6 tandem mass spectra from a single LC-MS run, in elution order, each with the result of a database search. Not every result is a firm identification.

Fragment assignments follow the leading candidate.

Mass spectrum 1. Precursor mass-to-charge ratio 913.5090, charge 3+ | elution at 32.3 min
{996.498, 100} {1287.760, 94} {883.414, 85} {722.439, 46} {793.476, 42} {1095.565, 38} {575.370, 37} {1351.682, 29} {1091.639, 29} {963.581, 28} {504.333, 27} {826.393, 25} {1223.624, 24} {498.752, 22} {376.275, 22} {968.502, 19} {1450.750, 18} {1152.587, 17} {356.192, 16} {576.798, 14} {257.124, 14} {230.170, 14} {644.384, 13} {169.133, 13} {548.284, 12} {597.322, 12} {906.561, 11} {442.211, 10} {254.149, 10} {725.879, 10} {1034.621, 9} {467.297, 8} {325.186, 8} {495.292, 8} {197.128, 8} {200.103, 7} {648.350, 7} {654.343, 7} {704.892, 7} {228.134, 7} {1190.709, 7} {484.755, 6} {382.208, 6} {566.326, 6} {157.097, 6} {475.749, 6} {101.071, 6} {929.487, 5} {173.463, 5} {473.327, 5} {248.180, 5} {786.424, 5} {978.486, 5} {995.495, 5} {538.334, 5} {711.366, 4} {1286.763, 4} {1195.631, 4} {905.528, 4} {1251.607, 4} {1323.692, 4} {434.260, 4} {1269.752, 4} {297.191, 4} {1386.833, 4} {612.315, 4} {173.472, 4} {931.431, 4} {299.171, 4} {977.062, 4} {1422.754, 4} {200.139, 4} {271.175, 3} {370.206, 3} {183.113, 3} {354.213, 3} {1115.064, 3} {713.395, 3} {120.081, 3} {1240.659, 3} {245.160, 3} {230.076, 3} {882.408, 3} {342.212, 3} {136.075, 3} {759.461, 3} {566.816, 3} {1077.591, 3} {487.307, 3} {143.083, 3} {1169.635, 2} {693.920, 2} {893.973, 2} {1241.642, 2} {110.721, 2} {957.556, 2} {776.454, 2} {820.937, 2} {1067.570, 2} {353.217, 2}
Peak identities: 101.07 is Q immonium; 120.08 is F immonium; 136.08 is Y immonium; 157.10 is internal-VG; 169.13 is internal-VP-CO; 197.13 is internal-VP; 200.10 is internal-AQ; 200.14 is internal-QV-CO; 228.13 is internal-QV; 230.08 is internal-GGN[Deamidated]; 230.17 is intact tag; 254.15 is internal-PVG; 257.12 is internal-GAQ; 299.17 is internal-AQV; 325.19 is internal-QVP; 353.22 is internal-VPVG; 356.19 is internal-VGAQ; 376.28 is y1; 382.21 is internal-PVGAG; 434.26 is b2; 487.31 is y2-NH3; 495.29 is internal-PVGAGL; 504.33 is y2; 575.37 is y3; 597.32 is b3; 644.38 is y11^2+; 654.34 is b4; 693.92 is y12^2+; 711.37 is b5; 722.44 is y4; 776.45 is y5-NH3; 793.48 is y5; 826.39 is b6; 883.41 is b7; 906.56 is y6; 963.58 is y7; 968.50 is a8; 978.49 is b8-H2O; 996.50 is b8; 1034.62 is y8; 1067.57 is a9; 1091.64 is y9; 1095.57 is b9; 1152.59 is b10; 1190.71 is y10; 1195.63 is a11; 1223.62 is b11; 1287.76 is y11; 1323.69 is a12; 1351.68 is b12; 1386.83 is y12; 1422.75 is a13; 1450.75 is b13
Sequence: [TMT6plex]-GFYGGN[Deamidated]GIVGAQVPVGAGLAFAQK[TMT6plex] isolated at M+1
Probability correct: 90%
Elemental formula: C121[13C]8H199N29[15N]2O34
Bonds covered: 22 of 23
Species: Chaetomium thermophilum
Order not shown by the fragments: G1-F2

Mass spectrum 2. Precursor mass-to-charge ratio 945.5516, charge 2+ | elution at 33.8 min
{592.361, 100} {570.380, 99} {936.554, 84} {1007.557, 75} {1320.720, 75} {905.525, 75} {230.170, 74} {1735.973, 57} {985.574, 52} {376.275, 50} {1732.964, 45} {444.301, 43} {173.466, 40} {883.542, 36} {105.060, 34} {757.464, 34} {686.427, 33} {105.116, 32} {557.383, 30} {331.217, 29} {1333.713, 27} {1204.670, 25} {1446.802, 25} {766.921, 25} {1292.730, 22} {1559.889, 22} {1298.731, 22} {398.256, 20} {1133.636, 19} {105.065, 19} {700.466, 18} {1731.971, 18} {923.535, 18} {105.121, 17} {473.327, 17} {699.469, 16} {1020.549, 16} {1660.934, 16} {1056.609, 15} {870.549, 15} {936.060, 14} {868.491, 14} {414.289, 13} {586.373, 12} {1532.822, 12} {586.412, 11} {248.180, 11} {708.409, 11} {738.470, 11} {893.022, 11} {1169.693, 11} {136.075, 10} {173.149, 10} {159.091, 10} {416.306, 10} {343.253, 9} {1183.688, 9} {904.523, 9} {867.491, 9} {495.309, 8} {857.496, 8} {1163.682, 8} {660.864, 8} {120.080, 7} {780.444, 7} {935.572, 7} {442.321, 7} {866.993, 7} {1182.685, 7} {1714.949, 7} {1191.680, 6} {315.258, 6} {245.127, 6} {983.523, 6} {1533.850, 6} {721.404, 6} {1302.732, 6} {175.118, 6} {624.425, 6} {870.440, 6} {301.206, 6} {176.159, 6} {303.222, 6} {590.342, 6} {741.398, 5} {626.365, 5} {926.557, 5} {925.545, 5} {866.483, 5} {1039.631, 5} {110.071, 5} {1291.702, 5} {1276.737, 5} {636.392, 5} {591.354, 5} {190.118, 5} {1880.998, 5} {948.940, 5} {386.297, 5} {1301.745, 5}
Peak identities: 230.17 is intact tag; 303.22 is a1; 331.22 is b1; 376.28 is y1; 416.31 is a2; 444.30 is b2; 473.33 is y2; 557.38 is b3; 570.38 is y3; 686.43 is b4; 721.40 is y4; 757.46 is b5; 780.44 is y12^2+; 870.55 is b6; 905.53 is y6; 985.57 is b7; 1020.55 is y7; 1056.61 is b8; 1133.64 is y8; 1169.69 is b9; 1204.67 is y9; 1292.73 is a10; 1320.72 is b10; 1333.71 is y10; 1446.80 is y11; 1559.89 is y12
Sequence: [TMT6plex]-TLLEAIDAIEPPK[TMT6plex] + a sodium ion in place of a proton (+21.982 Da) (site open)
Probability correct: 90%
Species: Chaetomium thermophilum

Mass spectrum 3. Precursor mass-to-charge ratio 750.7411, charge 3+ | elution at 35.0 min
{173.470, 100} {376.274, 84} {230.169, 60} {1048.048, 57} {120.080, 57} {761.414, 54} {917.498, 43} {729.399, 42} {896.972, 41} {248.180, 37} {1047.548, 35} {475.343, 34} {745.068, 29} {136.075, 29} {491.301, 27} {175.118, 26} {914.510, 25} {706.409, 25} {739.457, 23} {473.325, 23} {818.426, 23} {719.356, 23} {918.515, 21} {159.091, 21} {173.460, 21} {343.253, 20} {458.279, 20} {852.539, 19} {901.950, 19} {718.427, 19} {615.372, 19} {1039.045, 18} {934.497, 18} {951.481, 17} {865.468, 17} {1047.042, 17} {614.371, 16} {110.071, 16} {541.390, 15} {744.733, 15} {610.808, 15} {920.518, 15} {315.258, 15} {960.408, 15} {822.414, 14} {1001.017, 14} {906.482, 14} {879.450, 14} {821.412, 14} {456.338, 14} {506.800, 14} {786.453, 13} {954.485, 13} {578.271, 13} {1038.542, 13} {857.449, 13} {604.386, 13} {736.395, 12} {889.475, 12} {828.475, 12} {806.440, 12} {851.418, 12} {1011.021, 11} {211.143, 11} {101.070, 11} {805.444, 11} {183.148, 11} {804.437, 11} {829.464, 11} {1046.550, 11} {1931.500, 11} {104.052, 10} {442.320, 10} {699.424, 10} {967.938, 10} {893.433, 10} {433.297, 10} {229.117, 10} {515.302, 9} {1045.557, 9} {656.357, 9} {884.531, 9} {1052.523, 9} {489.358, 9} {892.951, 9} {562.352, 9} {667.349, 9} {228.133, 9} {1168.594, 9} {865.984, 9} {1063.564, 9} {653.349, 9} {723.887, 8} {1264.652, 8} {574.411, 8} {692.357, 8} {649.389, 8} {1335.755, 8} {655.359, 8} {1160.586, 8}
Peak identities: none
Sequence: unknown

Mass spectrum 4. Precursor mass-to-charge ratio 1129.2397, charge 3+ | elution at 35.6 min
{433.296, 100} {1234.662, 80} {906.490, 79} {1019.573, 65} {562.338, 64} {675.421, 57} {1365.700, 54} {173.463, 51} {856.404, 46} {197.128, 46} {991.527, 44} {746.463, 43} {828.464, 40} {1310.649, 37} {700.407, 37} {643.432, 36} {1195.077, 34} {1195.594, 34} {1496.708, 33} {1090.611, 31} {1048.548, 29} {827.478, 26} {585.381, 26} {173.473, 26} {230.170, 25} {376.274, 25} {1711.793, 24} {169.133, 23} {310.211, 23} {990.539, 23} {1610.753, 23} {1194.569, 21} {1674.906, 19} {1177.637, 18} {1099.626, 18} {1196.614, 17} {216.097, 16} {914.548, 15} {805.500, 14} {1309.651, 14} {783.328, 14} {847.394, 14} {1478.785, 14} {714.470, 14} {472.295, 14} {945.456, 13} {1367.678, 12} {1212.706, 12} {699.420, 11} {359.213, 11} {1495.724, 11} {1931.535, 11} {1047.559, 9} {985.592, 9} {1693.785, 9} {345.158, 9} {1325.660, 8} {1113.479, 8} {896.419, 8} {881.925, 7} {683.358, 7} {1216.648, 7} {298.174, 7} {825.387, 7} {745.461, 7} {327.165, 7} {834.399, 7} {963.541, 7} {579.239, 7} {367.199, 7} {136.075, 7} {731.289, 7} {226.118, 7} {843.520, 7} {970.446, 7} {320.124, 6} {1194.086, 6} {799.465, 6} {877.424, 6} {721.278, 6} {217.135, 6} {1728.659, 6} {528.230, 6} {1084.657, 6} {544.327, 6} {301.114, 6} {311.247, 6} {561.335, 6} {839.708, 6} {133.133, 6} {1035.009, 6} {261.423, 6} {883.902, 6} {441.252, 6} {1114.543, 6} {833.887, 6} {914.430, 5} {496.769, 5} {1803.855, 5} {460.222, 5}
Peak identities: 136.08 is Y immonium; 169.13 is internal-PV-CO; 197.13 is internal-PV; 216.10 is internal-NT; 230.17 is intact tag; 298.17 is internal-TPV; 301.11 is internal-GEN; 310.21 is internal-PVI; 320.12 is internal-GFD; 345.16 is internal-ALC[Carbamidomethyl]; 359.21 is b1; 376.27 is y1; 433.30 is y2; 441.25 is internal-PVIM; 472.30 is b2; 544.33 is y3-H2O; 562.34 is y3; 585.38 is b3; 675.42 is y4; 683.36 is y11^2+; 700.41 is b4; 746.46 is y5; 828.46 is b5; 906.49 is y6; 991.53 is b6; 1019.57 is y7; 1048.55 is b7; 1090.61 is y8; 1177.64 is y9; 1216.65 is y10-H2O; 1234.66 is y10; 1310.65 is b9; 1365.70 is y11; 1367.68 is b10; 1478.79 is y12; 1496.71 is b11; 1610.75 is b12; 1674.91 is y14; 1693.79 is b13-H2O; 1711.79 is b13
Sequence: [TMT6plex]-ELLN[Deamidated]QYGFDGENTPVIMGSALC[Carbamidomethyl]ALEGK[TMT6plex]
Probability correct: 95%
Elemental formula: C143[13C]8H239N33[15N]2O48S2
Bonds covered: 24 of 26
Species: Chaetomium thermophilum
Order not shown by the fragments: F8-D9, P14-V15

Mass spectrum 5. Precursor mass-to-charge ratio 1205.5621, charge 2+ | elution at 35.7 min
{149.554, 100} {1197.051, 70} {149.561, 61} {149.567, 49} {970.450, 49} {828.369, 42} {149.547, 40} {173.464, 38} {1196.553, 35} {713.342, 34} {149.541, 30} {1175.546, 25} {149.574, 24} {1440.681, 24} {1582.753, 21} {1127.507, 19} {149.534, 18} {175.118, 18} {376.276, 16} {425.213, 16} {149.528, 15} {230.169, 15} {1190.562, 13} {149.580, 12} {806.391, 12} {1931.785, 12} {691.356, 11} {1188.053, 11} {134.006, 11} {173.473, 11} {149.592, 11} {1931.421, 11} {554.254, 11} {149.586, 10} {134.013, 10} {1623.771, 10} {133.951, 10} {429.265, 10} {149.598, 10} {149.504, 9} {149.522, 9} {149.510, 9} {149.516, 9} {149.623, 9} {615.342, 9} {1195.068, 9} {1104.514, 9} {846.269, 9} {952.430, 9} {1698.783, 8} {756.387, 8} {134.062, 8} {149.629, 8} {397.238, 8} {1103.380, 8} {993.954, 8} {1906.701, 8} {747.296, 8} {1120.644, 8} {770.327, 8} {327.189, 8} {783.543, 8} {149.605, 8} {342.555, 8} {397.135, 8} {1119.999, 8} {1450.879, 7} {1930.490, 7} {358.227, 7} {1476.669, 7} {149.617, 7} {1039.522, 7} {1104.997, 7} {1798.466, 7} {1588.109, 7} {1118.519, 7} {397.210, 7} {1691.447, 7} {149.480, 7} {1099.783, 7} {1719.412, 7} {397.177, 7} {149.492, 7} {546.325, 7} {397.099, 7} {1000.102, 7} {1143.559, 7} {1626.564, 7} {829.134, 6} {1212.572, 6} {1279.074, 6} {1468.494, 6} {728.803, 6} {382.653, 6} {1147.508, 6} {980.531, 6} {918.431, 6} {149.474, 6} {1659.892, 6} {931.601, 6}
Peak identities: 175.12 is y1; 230.17 is intact tag; 358.23 is b1; 425.21 is y3; 429.27 is b2; 554.25 is y4; 713.34 is b4; 770.33 is y6; 828.37 is b5; 952.43 is y8-H2O; 970.45 is y8; 1196.55 is parent-H2O^2+; 1197.05 is parent-NH3^2+; 1212.57 is b9; 1440.68 is b11; 1582.75 is y14; 1623.77 is b13-NH3
Sequence: [TMT6plex]-QAFDDAIAELDSLSEESYR, carrying a sodium ion in place of a proton (+21.982 Da) at an undetermined site
Probability correct: 90%
Species: Chaetomium thermophilum

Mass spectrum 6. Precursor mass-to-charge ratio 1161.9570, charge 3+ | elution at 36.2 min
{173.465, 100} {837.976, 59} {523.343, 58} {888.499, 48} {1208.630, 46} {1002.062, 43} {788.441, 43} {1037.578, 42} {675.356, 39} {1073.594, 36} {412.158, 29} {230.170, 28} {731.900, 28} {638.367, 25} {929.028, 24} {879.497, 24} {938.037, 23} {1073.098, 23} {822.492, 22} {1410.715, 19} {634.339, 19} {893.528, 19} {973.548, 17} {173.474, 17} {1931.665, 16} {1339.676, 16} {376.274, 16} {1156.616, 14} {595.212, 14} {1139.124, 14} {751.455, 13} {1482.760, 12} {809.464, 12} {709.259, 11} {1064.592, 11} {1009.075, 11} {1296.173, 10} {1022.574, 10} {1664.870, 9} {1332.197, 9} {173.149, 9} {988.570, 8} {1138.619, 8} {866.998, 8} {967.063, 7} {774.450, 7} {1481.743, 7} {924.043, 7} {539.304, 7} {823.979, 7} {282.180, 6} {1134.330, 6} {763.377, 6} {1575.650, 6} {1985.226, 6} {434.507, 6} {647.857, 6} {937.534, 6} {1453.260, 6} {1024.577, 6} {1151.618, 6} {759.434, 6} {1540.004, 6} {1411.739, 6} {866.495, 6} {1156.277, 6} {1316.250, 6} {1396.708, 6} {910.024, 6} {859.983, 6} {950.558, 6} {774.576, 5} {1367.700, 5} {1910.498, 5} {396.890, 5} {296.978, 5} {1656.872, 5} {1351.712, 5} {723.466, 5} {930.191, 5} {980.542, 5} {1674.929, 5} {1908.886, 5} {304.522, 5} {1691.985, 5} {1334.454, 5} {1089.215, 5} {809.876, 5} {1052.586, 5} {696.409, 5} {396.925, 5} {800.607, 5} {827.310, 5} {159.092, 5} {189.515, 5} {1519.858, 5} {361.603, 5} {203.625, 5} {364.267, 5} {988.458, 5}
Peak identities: 230.17 is intact tag; 376.27 is y1; 523.34 is y2; 634.34 is b4; 638.37 is y3; 675.36 is b8^2+; 731.90 is b9^2+; 751.46 is y4; 763.38 is b5; 788.44 is b10^2+; 822.49 is y5; 837.98 is b11^2+; 879.50 is b12-H2O^2+; 888.50 is b12^2+; 893.53 is y6; 929.03 is b13-H2O^2+; 938.04 is b13^2+; 1002.06 is b14^2+; 1022.57 is y7; 1037.58 is b15^2+; 1064.59 is b16-NH3^2+; 1073.10 is b16^2+; 1073.59 is b16^2+ isotope; 1138.62 is b17^2+; 1139.12 is b17^2+ isotope; 1151.62 is y8; 1156.28 is parent-NH3^3+; 1156.62 is parent-NH3^3+ isotope; 1208.63 is y9; 1296.17 is b20^2+; 1339.68 is y10; 1410.72 is y11; 1481.74 is y12; 1674.93 is b11
Sequence: [TMT6plex]-AAFDEGK[TMT6plex]D[Carbamidomethyl]LLVTVQAAMGEEAAIDFK[TMT6plex]
Probability correct: 65%
Other possibilities: [TMT6plex]-AAFDE[Carbamidomethyl]GK[TMT6plex]DLLVTVQAAMGEEAAIDFK[TMT6plex] (prob. 5%); none of these (prob. 30%)
Positional isomers that this scan does not fully resolve.

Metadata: The sample analysed here came from Thermochaetoides thermophila. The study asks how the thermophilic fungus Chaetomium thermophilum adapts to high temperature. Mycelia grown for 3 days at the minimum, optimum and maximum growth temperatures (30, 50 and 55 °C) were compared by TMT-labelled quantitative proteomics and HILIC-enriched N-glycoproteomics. The peptides result from digestion with trypsin. Spectra were acquired by HCD fragmentation; the instrument was Q Exactive Plus.